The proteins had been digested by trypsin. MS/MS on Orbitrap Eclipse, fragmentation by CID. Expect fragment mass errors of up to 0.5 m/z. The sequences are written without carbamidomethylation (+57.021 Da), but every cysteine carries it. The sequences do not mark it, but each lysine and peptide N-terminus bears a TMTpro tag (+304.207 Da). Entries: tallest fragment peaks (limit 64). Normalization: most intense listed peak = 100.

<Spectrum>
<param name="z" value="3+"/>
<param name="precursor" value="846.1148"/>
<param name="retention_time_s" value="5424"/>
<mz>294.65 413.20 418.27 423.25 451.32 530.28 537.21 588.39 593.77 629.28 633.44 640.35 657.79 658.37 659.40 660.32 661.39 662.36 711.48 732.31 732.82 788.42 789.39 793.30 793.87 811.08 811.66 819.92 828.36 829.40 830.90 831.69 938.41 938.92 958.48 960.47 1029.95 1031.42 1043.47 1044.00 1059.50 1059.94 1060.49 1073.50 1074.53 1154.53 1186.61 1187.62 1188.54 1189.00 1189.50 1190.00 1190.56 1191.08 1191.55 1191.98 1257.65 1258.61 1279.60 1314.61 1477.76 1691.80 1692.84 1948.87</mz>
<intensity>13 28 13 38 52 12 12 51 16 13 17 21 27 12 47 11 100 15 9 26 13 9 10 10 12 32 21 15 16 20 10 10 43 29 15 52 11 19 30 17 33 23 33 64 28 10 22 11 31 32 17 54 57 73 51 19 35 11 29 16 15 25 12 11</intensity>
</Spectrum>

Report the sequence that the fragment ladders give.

Taking the precursor at m/z 846.1148 with its charge of 3+, we get a neutral mass of 2535.323 Da.

The y ladder begins at 19.018 (water plus a proton) and is read from the C-terminus:
y1 451.32: +432.30 = K(+304.21)
y2 588.39: +137.07 = H
y3 659.40: +71.01 = A
y4 788.42: +129.02 = E
y6 960.47: +172.05 = a gap that fits A + T, or D + G (order open)
y7 1059.50: +99.03 = V
y9 1279.60: +220.10 = a gap that fits G + Y (order open)
MH+ minus the last y ion: 1256.73 = a gap of unknown composition

b series | from N-terminus | start H+ (1.007):
b1 418.27: +417.26 = L/I with the terminal +304.21
b3 661.39: +243.12 = a gap that fits D + Q, or E + N, or G + W, or R + S (order open)
b5 829.40: +168.01 = a gap that fits A + P (order open)
b6 958.48: +129.08 = E
b7 1073.50: +115.02 = D
b8 1186.61: +113.11 = L/I
b9 1257.65: +71.04 = A
b10 1314.61: +56.96 = G
b11 1477.76: +163.15 = Y
b13 1691.80: +214.04 = a gap that fits D + V, or L/I + T (order open)
b(n) 1948.87: +257.07 = a gap that fits A + W, or C(+57.02) + P, or E + Q, or R + T (order open)
Between the last b ion and the whole peptide (MH+ - H2O): 569.45 = a gap that fits H + K(+304.21) (order open)

Between the cleavages of b 1691.80 and y 960.47, by the precursor mass: 114.93 = D
Between the cleavages of b 1691.80 and y 788.42, by the precursor mass: 57.12 = G

Together the steps give L[243.12 Da][168.01 Da]EDLAGYVDGEAHK, with each open stretch written as its mass. Mass does not tell L from I, so L stands for either.

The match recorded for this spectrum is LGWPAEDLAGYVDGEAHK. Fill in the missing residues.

- GW: calculated 243.101, observed 243.12
- PA: calculated 168.090, observed 168.01
The peptide's calculated mass is 2535.325 Da.

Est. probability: 0.99
Peak annotations: [(451.32, "y1"), (588.39, "y2"), (294.65, "y2(2+)"), (659.40, "y3"), (788.42, "y4"), (423.25, "y5(2+)"), (960.47, "y6"), (1059.50, "y7"), (530.28, "y7(2+)"), (1279.60, "y9"), (640.35, "y9(2+)"), (732.31, "y11(2+)"), (938.41, "y15(2+)"), (1031.42, "y16(2+)"), (1060.49, "y17(2+)"), (418.27, "b1"), (661.39, "b3"), (829.40, "b5"), (958.48, "b6"), (1073.50, "b7"), (537.21, "b7(2+)"), (1186.61, "b8"), (1257.65, "b9"), (629.28, "b9(2+)"), (1314.61, "b10"), (657.79, "b10(2+)"), (1477.76, "b11"), (789.39, "b12(2+)"), (1691.80, "b13"), (1948.87, "b16"), (1043.47, "b17(2+)"), (828.36, "y5-17"), (633.44, "a3"), (593.77, "y14(3+) or b8(2+)"), (660.32, "y3 13C"), (662.36, "b3 13C"), (1074.53, "b7 13C"), (1187.62, "b8 13C"), (1258.61, "b9 13C"), (1692.84, "b13 13C")]